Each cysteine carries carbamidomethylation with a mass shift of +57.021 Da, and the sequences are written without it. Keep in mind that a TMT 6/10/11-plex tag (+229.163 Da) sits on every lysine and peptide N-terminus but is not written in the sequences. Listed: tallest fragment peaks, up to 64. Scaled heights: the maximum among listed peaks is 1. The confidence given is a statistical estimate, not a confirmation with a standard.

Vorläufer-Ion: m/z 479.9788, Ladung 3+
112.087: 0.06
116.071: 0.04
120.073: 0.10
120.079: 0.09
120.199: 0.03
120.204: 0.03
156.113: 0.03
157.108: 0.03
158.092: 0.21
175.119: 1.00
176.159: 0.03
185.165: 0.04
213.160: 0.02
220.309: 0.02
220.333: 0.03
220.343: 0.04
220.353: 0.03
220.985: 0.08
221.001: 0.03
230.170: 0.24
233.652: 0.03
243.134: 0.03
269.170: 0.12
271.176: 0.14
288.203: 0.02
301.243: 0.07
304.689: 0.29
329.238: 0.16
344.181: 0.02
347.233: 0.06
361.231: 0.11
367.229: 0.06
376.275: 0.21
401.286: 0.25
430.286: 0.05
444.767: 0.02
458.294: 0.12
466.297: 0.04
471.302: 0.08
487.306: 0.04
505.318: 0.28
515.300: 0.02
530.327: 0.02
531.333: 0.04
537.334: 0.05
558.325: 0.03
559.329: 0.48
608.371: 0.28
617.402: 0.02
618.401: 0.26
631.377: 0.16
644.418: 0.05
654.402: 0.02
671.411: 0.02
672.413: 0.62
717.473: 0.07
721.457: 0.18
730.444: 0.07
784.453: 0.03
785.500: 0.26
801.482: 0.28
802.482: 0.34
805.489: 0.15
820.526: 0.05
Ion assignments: 376.275 is y1 +K; 505.318 is y2 +E; 618.401 is y3 +L; 717.473 is y4 +V; 367.229 is b1 +H; 466.297 is b2 +V; 233.652 is b2++; 537.334 is b3 +A; 269.170 is b3++; 608.371 is b4 +A; 304.689 is b4++; 721.457 is b5 +L; 361.231 is b5++; 820.526 is b6 +V; 487.306 is y2-H2O; 230.170 is whole tag
Candidate: HVAALVLEK [confident]
Modifications: only the fixed ones
Chemical formula: C61[13C]8H118N14[15N]2O16
Calculated monoisotopic mass: 1436.9121 Da
Precursor error: +1.7 ppm
Bonds covered: 8 of 8
Organism: Oceanidesulfovibrio marinus

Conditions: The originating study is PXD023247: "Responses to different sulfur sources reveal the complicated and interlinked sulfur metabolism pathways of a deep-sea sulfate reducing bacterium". The sample comes from Oceanidesulfovibrio marinus. Experimental condition: run type: fraction series; strain: CS1; material: cells. Protease used: trypsin. Fragmentation by HCD; spectra measured on Q Exactive Plus.